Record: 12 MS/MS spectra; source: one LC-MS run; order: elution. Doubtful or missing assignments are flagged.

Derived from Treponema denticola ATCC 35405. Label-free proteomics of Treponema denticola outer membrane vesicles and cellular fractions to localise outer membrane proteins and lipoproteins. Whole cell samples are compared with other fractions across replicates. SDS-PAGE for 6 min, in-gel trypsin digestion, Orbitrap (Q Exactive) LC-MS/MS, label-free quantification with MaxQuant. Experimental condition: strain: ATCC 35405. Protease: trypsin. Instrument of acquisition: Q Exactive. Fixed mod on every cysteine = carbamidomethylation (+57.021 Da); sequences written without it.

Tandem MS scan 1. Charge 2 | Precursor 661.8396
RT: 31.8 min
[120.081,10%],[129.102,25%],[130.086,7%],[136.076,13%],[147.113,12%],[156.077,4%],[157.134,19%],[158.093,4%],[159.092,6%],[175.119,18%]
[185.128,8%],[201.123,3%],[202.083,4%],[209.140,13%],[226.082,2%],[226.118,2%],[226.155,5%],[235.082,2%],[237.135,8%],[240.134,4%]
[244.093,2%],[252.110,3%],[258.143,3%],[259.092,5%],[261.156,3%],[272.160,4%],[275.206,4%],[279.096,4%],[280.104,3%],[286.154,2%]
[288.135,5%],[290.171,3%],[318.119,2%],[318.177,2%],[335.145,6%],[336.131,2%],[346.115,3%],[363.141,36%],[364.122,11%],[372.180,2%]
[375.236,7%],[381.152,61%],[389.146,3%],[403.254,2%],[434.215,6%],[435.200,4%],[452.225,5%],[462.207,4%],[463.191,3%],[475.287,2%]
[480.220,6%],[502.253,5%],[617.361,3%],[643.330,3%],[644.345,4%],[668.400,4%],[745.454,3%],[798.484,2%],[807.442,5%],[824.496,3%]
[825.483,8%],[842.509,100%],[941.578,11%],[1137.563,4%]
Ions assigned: 120.081 F immonium; 129.102 y1-H2O; 130.086 y1-NH3; 147.113 y1; 157.134 a2; 185.128 b2; 272.160 b3; 275.206 y2; 475.287 y4; 643.330 y6-NH3; 807.442 y7; 1137.563 y10
Potential peptides:
1. ALSNEFNAAEKK selected as M+1 (prob. 65%)

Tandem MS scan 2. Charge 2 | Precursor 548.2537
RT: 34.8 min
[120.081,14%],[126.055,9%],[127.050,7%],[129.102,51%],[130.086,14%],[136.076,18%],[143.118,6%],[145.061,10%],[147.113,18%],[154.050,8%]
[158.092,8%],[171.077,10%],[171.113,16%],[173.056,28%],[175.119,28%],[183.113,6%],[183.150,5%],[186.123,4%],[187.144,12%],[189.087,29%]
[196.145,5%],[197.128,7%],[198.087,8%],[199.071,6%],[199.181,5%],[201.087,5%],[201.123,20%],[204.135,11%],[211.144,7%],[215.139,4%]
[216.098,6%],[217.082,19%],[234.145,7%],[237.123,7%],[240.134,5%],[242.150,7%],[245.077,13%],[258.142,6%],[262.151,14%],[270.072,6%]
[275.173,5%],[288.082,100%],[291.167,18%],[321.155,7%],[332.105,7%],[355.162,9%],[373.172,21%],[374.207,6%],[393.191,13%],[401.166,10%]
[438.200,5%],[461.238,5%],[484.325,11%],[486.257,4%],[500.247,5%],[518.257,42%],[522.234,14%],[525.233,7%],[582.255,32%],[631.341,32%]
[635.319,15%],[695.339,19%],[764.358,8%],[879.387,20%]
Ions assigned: 129.102 y1-H2O; 130.086 y1-NH3; 145.061 a2; 147.113 y1; 173.056 b2; 186.123 y2-H2O; 204.135 y2; 270.072 b3-H2O; 288.082 b3; 291.167 y3; 373.172 a4; 401.166 b4; 438.200 y4; 461.238 y5-CH4SO; 518.257 y6-CH4SO; 525.233 y5; 582.255 y6; 631.341 y7-CH4SO; 695.339 y7
Potential peptides:
1. N[Deamidated]GDIIGSM[Oxidation]SGK (prob. 98%)

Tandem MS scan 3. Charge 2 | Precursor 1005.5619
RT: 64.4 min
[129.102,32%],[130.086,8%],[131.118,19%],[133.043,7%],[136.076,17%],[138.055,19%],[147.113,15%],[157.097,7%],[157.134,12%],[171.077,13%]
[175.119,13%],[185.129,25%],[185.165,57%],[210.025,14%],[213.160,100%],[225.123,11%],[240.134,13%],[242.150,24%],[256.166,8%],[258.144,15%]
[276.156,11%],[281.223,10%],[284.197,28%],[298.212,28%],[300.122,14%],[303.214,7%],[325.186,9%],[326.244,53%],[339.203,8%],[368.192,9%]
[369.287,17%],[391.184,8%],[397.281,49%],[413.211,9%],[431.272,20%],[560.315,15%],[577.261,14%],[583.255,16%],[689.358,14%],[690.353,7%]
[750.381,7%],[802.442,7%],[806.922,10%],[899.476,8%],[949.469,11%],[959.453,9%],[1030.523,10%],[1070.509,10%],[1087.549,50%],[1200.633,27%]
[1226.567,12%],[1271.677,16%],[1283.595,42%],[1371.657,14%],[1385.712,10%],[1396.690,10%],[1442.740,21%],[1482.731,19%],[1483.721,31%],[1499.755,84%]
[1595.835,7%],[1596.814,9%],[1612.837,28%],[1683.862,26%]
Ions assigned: 129.102 y1-H2O; 130.086 y1-NH3; 147.113 y1; 157.134 internal IA-CO; 185.129 internal IA; 185.165 a2; 213.160 b2; 242.150 internal ALG; 284.197 internal VIA; 298.212 internal IAL; 303.214 y2; 326.244 b3; 369.287 a4; 397.281 b4; 431.272 y3; 560.315 y4; 689.358 y5; 750.381 y14(2+); 802.442 y6; 806.922 y15(2+); 1030.523 y8; 1087.549 y9; 1200.633 y10; 1271.677 y11; 1385.712 y12; 1442.740 y13; 1482.731 y14-NH3; 1499.755 y14; 1612.837 y15; 1683.862 y16
Potential peptides:
1. IVIALGGNALGNNLEEQRK selected as M+1 (prob. 99%)

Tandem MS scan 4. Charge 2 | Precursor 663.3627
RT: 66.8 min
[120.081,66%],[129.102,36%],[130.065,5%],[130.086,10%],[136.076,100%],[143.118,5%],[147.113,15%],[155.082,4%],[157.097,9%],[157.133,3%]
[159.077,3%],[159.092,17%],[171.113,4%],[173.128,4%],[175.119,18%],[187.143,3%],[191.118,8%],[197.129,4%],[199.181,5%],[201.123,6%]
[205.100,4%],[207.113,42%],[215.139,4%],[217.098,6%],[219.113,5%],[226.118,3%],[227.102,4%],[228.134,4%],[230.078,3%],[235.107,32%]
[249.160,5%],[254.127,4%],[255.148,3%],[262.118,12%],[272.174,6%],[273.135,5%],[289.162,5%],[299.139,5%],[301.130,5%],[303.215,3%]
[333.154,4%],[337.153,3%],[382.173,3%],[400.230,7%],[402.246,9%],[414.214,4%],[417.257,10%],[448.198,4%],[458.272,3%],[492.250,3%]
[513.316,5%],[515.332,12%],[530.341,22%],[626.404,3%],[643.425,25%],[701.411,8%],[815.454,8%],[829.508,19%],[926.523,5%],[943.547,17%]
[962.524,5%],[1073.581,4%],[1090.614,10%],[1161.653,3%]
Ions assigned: 120.081 F immonium; 129.102 y1-H2O; 130.086 y1-NH3; 136.076 Y immonium; 147.113 y1; 159.092 W immonium; 191.118 internal AF-CO; 207.113 a2; 217.098 b2-H2O; 219.113 internal AF; 228.134 internal IN; 235.107 b2; 262.118 internal FN; 273.135 internal NW-CO; 301.130 internal NW; 303.215 y2; 333.154 internal AFN; 382.173 b3; 400.230 y3-NH3; 414.214 internal NWL; 417.257 y3; 448.198 internal FNW; 513.316 y4-NH3; 530.341 y4; 626.404 y5-NH3; 643.425 y5; 829.508 y6; 926.523 y7-NH3; 943.547 y7; 1073.581 y8-NH3; 1090.614 y8; 1161.653 y9
Potential peptides:
1. YAFNWLINRK selected as M+1 (prob. 99%)

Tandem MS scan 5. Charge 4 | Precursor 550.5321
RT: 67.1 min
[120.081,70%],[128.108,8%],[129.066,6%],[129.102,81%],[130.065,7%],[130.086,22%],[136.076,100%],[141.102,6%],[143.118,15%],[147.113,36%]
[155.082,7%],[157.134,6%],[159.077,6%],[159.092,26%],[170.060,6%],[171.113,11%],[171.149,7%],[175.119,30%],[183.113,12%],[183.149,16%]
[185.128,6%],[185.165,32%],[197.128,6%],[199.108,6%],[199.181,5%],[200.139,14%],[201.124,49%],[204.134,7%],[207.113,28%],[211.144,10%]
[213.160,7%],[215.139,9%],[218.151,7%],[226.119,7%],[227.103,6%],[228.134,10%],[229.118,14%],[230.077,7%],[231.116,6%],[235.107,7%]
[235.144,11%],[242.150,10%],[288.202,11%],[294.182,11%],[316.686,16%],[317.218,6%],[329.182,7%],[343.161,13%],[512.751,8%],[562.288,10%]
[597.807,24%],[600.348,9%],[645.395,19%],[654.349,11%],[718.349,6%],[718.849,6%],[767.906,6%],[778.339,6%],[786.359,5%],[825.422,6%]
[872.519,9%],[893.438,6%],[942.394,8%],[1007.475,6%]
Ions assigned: 130.086 y3(3+); 136.076 Y immonium; 175.119 y1; 207.113 a2; 235.107 b2; 316.686 y5(2+); 343.161 internal DNL; 512.751 y8(2+); 562.288 y9(2+); 597.807 y10(2+); 654.349 y11(2+); 767.906 y13(2+); 778.339 b7; 825.422 y14(2+); 893.438 y7-NH3; 1007.475 y8-NH3
Potential peptides:
1. AYDAKDNLLAVNYDMLGRR selected as M+1 (prob. 99%)

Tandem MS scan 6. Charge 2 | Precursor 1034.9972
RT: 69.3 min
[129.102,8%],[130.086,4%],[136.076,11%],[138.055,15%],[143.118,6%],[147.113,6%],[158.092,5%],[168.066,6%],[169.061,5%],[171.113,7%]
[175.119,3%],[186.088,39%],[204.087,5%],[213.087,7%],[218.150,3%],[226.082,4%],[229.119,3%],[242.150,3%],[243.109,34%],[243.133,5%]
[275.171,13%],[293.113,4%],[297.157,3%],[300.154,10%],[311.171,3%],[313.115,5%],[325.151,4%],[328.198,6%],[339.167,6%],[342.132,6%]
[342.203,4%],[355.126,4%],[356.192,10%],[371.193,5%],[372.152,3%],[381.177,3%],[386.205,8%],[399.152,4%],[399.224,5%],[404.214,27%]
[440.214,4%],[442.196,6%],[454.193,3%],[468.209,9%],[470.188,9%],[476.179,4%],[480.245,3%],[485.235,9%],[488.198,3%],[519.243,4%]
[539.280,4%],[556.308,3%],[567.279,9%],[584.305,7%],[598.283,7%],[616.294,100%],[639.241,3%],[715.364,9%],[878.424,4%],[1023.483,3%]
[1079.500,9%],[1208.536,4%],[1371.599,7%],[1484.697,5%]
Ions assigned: 129.102 y1-H2O; 130.086 y1-NH3; 136.076 Y immonium; 143.118 internal GI-CO; 147.113 y1; 158.092 a2; 169.061 b2-NH3; 171.113 internal GI; 186.088 b2; 213.087 internal PD; 218.150 y2; 226.082 b3-NH3; 229.119 internal EV; 242.150 internal AGI; 243.109 b3; 243.133 internal IE; 275.171 y3; 293.113 internal YE; 300.154 internal GIE; 328.198 a4; 339.167 b4-NH3; 342.132 internal PDE; 342.203 internal IEV; 356.192 b4; 371.193 internal AGIE; 386.205 y4-H2O; 399.152 internal PDEG; 399.224 internal GIEV; 404.214 y4; 468.209 b5-NH3; 470.188 internal PDEGA; 485.235 b5; 519.243 y5; 556.308 a6; 567.279 b6-NH3; 584.305 b6; 598.283 y6-H2O; 616.294 y6; 715.364 y7; 878.424 y8; 1079.500 y11; 1208.536 y12; 1371.599 y13; 1484.697 y14
Potential peptides:
1. NAGIEVIYEGGSYVPDEGAK selected as M+1 (prob. 99%)

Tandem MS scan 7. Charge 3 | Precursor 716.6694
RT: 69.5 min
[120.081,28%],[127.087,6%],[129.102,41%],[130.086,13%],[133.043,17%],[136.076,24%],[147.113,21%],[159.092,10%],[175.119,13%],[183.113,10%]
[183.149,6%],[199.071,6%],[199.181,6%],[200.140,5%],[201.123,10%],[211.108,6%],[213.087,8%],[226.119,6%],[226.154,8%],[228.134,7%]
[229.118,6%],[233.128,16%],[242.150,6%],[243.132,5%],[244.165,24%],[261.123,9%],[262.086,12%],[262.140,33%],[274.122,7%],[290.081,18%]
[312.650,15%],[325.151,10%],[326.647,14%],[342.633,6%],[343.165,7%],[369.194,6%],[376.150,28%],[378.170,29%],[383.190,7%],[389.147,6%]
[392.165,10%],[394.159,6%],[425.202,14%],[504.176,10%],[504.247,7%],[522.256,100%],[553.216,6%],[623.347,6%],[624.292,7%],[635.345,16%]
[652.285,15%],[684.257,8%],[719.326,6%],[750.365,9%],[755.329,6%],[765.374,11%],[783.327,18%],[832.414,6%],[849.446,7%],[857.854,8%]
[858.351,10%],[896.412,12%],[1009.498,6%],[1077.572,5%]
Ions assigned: 129.102 y1-H2O; 130.086 y1-NH3; 133.043 C(cam) immonium; 136.076 Y immonium; 147.113 y1; 262.140 y2; 342.633 b6(2+); 376.150 internal PYD; 389.147 internal CEV; 392.165 b7(2+); 425.202 y3; 504.176 internal CEVD; 504.247 y4-H2O; 522.256 y4; 553.216 internal PGHM[Oxidation]N; 635.345 y5; 652.285 internal PGHM[Oxidation]NV; 684.257 b6; 719.326 b7-CH4SO; 750.365 y6; 755.329 a7; 783.327 b7; 832.414 y7-NH3; 849.446 y7; 896.412 b8; 1009.498 b9
Potential peptides:
1. MPGHM[Oxidation]NVLLCEVDIPYDK selected as M+1 (prob. 55%)
2. M[Oxidation]PGHMNVLLCEVDIPYDK selected as M+1 (prob. 35%)
3. MP[Oxidation]GHMNVLLCEVDIPYDK selected as M+1 (prob. 5%)

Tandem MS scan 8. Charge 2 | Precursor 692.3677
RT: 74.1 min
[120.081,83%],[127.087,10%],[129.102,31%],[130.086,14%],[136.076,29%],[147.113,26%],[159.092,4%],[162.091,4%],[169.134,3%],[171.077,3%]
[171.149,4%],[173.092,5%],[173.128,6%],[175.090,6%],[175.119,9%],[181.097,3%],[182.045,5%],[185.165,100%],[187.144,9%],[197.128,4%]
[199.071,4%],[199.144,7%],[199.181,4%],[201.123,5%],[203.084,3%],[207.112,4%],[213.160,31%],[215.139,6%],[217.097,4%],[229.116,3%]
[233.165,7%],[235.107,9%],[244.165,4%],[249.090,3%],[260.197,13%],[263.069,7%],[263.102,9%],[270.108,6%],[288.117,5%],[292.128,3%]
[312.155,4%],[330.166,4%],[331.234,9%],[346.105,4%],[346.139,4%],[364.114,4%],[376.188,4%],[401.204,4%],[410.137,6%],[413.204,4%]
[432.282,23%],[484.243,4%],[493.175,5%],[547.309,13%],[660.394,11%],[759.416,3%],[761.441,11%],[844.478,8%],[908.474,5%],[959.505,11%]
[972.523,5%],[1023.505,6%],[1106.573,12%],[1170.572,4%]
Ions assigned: 120.081 F immonium; 129.102 y1-H2O; 130.086 y1-NH3; 147.113 y1; 173.092 internal TA; 185.165 a2; 187.144 internal TL-CO; 197.128 internal TL-H2O; 201.123 internal LD-CO; 213.160 b2; 215.139 internal TL; 229.116 internal LD; 235.107 internal FD-CO; 249.090 internal M[Oxidation]T; 260.197 y2; 263.069 internal DM[Oxidation]; 263.102 internal FD; 270.108 internal DTA-H2O; 288.117 internal DTA; 312.155 internal TLD-H2O; 330.166 internal TLD; 331.234 y3; 376.188 internal IFD; 401.204 internal LDTA; 410.137 internal FDM[Oxidation]; 432.282 y4; 547.309 y5; 660.394 y6; 761.441 y7; 844.478 y8-CH4SO; 908.474 y8; 959.505 y9-CH4SO; 1023.505 y9; 1106.573 y10-CH4SO; 1170.572 y10
Potential peptides:
1. VIFDM[Oxidation]TLDTALK selected as M+1 (prob. 99%)

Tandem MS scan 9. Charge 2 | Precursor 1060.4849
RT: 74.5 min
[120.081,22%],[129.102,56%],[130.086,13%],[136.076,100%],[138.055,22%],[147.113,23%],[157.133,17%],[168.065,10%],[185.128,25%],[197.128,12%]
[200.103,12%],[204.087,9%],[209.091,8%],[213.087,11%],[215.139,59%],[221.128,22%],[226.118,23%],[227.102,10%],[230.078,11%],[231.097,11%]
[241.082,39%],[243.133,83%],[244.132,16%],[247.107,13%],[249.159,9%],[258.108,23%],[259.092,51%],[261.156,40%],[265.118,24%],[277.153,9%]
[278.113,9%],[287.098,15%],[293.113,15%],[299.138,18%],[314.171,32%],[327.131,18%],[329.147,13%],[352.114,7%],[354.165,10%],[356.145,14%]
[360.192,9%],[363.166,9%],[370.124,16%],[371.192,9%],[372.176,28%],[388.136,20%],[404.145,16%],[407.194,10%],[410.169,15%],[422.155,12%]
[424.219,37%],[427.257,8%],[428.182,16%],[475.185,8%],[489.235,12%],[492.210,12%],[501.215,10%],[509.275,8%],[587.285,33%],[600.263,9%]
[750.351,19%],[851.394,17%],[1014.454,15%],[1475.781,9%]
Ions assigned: 129.102 y1-H2O; 130.086 y1-NH3; 136.076 Y immonium; 147.113 y1; 215.139 a2; 243.133 b2; 244.132 y2-NH3; 261.156 y2; 329.147 internal AQE; 354.165 b3-H2O; 363.166 internal YAQ; 370.124 internal EEE-H2O; 371.192 internal QEI; 372.176 b3; 388.136 internal EEE; 404.145 internal EEY-H2O; 407.194 y3-NH3; 410.169 internal YTY-H2O; 422.155 internal EEY; 424.219 y3; 428.182 internal YTY; 492.210 internal EYAQ; 501.215 b4; 587.285 y4; 750.351 y5; 851.394 y6; 1014.454 y7
Potential peptides:
1. IEEEYAQEIYTYYYNK selected as M+1 (prob. 99%)

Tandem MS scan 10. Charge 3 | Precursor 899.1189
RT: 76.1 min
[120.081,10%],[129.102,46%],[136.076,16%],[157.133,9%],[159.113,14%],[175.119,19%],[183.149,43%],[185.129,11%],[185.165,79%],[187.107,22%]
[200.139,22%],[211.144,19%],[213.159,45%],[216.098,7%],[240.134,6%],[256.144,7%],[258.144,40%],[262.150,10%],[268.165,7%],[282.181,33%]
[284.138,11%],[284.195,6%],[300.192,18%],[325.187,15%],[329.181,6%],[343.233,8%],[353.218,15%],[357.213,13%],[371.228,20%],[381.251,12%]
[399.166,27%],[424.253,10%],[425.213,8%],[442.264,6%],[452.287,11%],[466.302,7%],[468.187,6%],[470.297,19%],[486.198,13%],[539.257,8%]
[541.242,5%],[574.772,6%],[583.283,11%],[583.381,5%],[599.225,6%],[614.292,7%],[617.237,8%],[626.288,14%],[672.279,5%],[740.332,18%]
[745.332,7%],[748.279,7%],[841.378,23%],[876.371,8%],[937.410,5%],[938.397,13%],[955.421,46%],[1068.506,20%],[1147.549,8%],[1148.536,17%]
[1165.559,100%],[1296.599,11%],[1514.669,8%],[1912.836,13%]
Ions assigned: 136.076 Y immonium; 157.133 internal AI-CO; 159.113 internal VS-CO; 175.119 y1; 183.149 internal PL-CO; 185.129 internal AI; 185.165 a2; 187.107 internal VS; 200.139 internal AK; 211.144 internal PL; 213.159 b2; 216.098 internal NT; 240.134 internal SVA-H2O; 256.144 internal PW-CO; 258.144 internal SVA; 262.150 y2; 282.181 b3-H2O; 284.138 internal PW; 284.195 internal VAI; 300.192 b3; 325.187 internal PLN; 329.181 internal LNT; 357.213 internal VSVA; 371.228 internal SVAI; 381.251 b4-H2O; 399.166 internal PWD; 425.213 y3; 452.287 b5-H2O; 470.297 b5; 486.198 internal PWDS; 539.257 y4; 574.772 y10-NH3(2+); 583.283 y10(2+); 583.381 b6; 617.237 internal PWDSM; 626.288 y5; 740.332 y6; 748.279 internal PWDSMM; 841.378 y7; 937.410 y8-H2O; 938.397 y8-NH3; 955.421 y8; 1068.506 y9; 1147.549 y10-H2O; 1148.536 y20(2+); 1165.559 y10; 1296.599 y11; 1514.669 y13; 1912.836 y16
Potential peptides:
1. IVSVAIAKPWDSMMPLNTNSNYSR selected as M+1 (prob. 99%)

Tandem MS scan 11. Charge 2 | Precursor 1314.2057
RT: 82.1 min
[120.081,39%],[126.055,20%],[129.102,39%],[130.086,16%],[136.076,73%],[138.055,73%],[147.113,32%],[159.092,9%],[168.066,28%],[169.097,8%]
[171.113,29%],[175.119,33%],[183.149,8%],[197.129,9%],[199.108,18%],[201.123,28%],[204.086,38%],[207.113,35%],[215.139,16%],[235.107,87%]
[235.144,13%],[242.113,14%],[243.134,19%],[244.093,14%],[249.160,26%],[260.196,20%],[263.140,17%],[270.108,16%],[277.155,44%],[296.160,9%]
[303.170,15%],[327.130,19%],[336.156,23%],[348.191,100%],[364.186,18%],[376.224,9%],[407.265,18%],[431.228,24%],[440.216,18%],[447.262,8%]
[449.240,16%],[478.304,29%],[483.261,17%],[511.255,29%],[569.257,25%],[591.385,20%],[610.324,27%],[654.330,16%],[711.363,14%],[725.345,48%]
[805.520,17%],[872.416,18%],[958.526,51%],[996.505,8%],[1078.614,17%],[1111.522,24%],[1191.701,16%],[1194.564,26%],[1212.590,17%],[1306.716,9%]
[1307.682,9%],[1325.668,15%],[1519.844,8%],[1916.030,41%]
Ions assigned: 120.081 F immonium; 129.102 y1-H2O; 130.086 y1-NH3; 136.076 Y immonium; 147.113 y1; 171.113 internal TP-CO; 197.129 internal TI-H2O; 199.108 internal TP; 201.123 internal VT; 207.113 a2; 215.139 internal TI; 235.107 b2; 235.144 internal YV-CO; 249.160 internal YL-CO; 260.196 y2; 263.140 internal YV; 277.155 internal YL; 296.160 internal TPP; 348.191 b3; 364.186 internal YVT; 376.224 internal LYV; 407.265 y3; 440.216 internal YLY; 478.304 y4; 483.261 a4; 511.255 b4; 591.385 y5; 610.324 b5; 711.363 b6; 805.520 y7; 958.526 y19(2+); 1078.614 y10; 1191.701 y11; 1306.716 y12; 1519.844 y15; 1916.030 y19
Potential peptides:
1. AYLYVTPPTTGGVDLSADTIIAFLK selected as M+1 (prob. 99%)

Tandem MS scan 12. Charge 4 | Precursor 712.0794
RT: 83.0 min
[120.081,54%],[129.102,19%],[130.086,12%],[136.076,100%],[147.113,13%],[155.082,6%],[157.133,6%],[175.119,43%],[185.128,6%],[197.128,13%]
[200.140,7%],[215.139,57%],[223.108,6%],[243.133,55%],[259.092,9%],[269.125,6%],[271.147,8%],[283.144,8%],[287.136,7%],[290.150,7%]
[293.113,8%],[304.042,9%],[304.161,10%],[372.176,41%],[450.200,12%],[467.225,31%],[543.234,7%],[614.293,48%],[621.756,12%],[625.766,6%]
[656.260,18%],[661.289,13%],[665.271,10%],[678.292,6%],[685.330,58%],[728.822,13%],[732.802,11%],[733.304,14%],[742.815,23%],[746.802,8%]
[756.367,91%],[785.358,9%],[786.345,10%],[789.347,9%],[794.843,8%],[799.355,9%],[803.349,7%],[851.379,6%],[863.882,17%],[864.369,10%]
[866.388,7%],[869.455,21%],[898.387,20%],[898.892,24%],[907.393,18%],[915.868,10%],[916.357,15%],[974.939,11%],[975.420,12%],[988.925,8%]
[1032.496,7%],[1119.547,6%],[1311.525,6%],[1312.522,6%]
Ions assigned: 120.081 F immonium; 136.076 Y immonium; 155.082 internal PG; 157.133 internal IA-CO; 175.119 y1; 185.128 internal IA; 215.139 a2; 243.133 b2; 259.092 internal EE; 287.136 y2-NH3; 290.150 internal AAF; 293.113 internal YE; 304.161 y2; 372.176 b3; 450.200 y3-NH3; 467.225 y3; 614.293 y4; 685.330 y5; 756.367 y6; 869.455 y7; 1119.547 y9
Potential peptides:
1. LEEIPGEEAFPAYLESYIAAFYER, carrying a calcium ion in place of two protons (+37.947 Da) at an undetermined site (prob. 40%)